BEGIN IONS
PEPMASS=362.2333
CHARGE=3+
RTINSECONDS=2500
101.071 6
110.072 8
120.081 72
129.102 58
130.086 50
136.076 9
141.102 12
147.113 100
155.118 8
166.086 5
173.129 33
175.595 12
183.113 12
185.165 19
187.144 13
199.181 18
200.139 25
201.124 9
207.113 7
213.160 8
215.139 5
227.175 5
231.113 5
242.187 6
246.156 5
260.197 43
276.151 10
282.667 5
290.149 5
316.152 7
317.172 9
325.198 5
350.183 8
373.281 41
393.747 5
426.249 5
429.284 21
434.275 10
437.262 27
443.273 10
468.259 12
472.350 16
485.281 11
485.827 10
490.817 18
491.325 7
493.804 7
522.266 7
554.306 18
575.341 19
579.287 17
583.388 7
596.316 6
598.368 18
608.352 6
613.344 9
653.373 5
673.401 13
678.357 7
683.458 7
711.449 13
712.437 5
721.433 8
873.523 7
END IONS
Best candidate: NIRTQVLIK, near certain
Molecular formula: C48H89N15O13 | Theoretical neutral mass: 1083.6764 Da | Precursor mass error: +1.5 ppm | Share of listed intensity explained: 44% | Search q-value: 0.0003 | Protein's organism: Mus musculus | Observed mass: 1083.678 Da
Ions assigned: 147.113 -> y1, 260.197 -> y2, 373.281 -> y3, 187.144 -> y3^2, 472.350 -> y4, 429.284 -> y7^2, 485.827 -> y8^2, 485.281 -> b4, 613.344 -> b5, 129.102 -> y1-H2O, 130.086 -> y1-NH3, 242.187 -> y2-H2O, 468.259 -> b4-NH3, 596.316 -> b5-NH3, 200.139 -> a2, 101.071 -> imm Q

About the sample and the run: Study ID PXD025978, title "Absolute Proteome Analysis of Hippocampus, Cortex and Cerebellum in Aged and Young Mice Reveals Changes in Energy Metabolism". In terms of species, the sample is from Mus musculus. Sample conditions: strain: C57BL/10J; extract: SDS lysate, MED FASP LysC and trypsin digest. Digestion protease: trypsin. Instrument and fragmentation method: Q Exactive HF, HCD.